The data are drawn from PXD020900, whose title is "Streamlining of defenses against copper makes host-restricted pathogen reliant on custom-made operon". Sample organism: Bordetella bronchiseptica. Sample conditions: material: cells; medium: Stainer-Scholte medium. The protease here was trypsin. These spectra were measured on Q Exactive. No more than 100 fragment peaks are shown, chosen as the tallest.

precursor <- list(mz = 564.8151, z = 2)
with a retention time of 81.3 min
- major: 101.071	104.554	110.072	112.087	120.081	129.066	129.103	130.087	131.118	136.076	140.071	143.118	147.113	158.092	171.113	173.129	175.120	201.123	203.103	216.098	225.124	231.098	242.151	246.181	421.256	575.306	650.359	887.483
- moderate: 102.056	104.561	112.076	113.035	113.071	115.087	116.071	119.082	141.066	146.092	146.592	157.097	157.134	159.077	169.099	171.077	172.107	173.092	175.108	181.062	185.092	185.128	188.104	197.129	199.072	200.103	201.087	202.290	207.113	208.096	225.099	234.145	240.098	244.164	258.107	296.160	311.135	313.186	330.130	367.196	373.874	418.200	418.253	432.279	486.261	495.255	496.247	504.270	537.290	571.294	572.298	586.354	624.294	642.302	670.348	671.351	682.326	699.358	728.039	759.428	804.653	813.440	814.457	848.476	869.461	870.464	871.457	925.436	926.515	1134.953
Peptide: LQQALAEQ(+0.98)VK
How sure: very strong, 98%
Molecular formula: C49H85N13O17
Calculated mass: 1127.6186 Da
Precursor error: -2.6 ppm
Cleavages seen: 6 of 9
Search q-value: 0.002
Taxon: Bordetella bronchiseptica
Peak annotations: y1+ at 147.113, y2+ at 246.181, y4+ at 504.270, y5+ at 575.306, y7+ at 759.428, y8+ at 887.483, b2+ at 242.151, y1-H2O+ at 129.103, y1-NH3+ at 130.087, y4-H2O+ at 486.261, y6-NH3+ at 671.351, y8-H2O+ at 869.461, y8-NH3+ at 870.464, b2-NH3+ at 225.124, immonium Q at 101.071, immonium E at 102.056